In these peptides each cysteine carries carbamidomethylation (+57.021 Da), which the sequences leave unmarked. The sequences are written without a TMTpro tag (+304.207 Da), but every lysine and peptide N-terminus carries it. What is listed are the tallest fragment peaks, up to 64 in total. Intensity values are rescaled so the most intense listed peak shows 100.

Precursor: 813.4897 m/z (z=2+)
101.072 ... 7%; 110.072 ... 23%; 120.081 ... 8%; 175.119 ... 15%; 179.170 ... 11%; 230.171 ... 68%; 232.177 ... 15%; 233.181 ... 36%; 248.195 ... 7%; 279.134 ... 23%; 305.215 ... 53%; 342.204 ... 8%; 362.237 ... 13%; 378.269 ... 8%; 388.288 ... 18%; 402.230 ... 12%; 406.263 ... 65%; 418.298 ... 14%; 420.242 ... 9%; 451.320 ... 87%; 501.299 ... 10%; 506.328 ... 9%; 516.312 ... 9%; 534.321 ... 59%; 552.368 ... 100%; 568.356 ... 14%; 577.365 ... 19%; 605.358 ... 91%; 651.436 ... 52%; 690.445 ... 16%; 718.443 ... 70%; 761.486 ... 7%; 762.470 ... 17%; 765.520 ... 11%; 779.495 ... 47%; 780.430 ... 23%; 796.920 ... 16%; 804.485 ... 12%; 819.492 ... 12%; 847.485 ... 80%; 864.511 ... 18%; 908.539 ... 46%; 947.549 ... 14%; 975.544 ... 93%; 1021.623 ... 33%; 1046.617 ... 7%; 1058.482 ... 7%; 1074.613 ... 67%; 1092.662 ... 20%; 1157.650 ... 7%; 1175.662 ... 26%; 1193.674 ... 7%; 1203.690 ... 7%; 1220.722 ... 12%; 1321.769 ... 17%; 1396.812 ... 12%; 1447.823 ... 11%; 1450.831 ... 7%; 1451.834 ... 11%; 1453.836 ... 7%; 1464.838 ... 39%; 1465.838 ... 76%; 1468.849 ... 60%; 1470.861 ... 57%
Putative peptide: TQALEQVTK
Assignment confidence: very high, 99%
Monoisotopic mass: 1624.9645 Da
Error: +0.2 ppm
Share of listed intensity explained: 63%
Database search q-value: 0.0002
Protein: Inositol-trisphosphate 3-kinase C (ITPKC, Q96DU7)
Location: 571-579
Neutral mass: 1624.965 Da
Stretches of unproven order: none
What each peak is:
Q immonium	101.072
intact tag	305.215
a1	378.269
b1	406.263
y1	451.320
a2	506.328
b2-H2O	516.312
b2	534.321
y2	552.368
a3	577.365
b3	605.358
y3	651.436
a4	690.445
b4	718.443
y4-H2O	761.486
y4-NH3	762.470
y4	779.495
prec-H2O++	804.485
a5	819.492
b5	847.485
y5	908.539
a6	947.549
b6	975.544
y6	1021.623
a7	1046.617
b7	1074.613
y7	1092.662
b8-H2O	1157.650
b8	1175.662
y8-NH3	1203.690
y8	1220.722

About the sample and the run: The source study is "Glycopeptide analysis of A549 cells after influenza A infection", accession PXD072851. Experimental condition: organism: Homo sapiens; influenza A virus; strain: A549; material: cells; fraction: F13. Cleavage enzyme: trypsin. Which fragmentation method? HCD.